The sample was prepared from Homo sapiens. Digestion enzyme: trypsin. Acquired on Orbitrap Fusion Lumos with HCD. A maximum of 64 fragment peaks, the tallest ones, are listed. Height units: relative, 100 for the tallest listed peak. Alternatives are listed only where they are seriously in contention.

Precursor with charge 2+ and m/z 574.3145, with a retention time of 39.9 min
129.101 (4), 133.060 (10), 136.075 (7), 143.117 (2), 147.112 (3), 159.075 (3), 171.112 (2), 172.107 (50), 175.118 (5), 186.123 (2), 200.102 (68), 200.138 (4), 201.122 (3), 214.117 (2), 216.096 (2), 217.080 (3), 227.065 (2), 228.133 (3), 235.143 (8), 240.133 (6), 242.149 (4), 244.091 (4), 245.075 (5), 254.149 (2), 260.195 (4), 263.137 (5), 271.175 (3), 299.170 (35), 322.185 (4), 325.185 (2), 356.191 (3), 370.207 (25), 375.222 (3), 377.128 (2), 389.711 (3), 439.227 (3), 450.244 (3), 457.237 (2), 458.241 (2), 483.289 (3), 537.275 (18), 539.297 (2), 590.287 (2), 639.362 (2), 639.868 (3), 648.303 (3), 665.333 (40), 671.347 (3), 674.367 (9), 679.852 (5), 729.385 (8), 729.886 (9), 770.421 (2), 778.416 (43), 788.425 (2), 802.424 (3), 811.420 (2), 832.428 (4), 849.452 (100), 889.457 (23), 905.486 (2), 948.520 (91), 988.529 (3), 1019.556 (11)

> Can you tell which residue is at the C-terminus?
Arginine, written R.

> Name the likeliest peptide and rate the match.
(+57.02)-AAVAIQSQFR (confidence 0.85)

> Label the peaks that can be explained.
y1+	175.118
y2+	322.185
y3+	450.244
y4+	537.275
y5+	665.333
y6+	778.416
y6++	389.711
y7+	849.452
y8+	948.520
y9+	1019.556
b2+	200.102
b3+	299.170
b4+	370.207
b5+	483.289
y5-NH3+	648.303
y7-NH3+	832.428
a2+	172.107
a3+	271.175
AV-CO internal	143.117
AV internal	171.112
QS internal	216.096
IQ internal	242.149
IQSQ internal	457.237